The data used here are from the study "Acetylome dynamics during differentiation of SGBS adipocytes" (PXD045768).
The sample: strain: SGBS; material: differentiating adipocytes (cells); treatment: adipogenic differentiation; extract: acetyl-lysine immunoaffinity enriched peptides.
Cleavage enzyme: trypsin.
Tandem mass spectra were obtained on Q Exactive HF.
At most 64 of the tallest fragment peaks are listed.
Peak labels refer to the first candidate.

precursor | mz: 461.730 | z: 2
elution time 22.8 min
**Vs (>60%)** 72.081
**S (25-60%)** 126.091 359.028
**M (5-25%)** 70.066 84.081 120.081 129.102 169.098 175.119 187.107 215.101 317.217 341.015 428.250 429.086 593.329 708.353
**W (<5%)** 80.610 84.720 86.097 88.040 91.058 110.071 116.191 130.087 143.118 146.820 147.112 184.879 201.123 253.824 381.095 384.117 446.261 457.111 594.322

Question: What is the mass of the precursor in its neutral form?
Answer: 921.445 Da, calculated as (m/z − 1.00728) × 2.

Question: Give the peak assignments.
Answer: 147.112 -> y1, 317.217 -> y2, 446.261 -> y3, 593.329 -> y4, 708.353 -> y5, 215.101 -> b2, 129.102 -> y1-H2O, 130.087 -> y1-NH3, 428.250 -> y3-H2O, 187.107 -> a2, 72.081 -> immonium V, 84.081 -> immonium K-NH3, 88.040 -> immonium D, 120.081 -> immonium F, 126.091 -> immonium K(ac)-NH3, 143.118 -> immonium K(ac)

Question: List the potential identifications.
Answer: VDDFEK(ac)K
How sure: almost certain

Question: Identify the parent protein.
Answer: ATP synthase peripheral stalk subunit d, mitochondrial (ATP5PD, O75947), residues 67 to 73.

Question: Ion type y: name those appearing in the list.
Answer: y1, y2, y3, y4 and y5.

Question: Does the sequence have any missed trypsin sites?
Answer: Count: 0.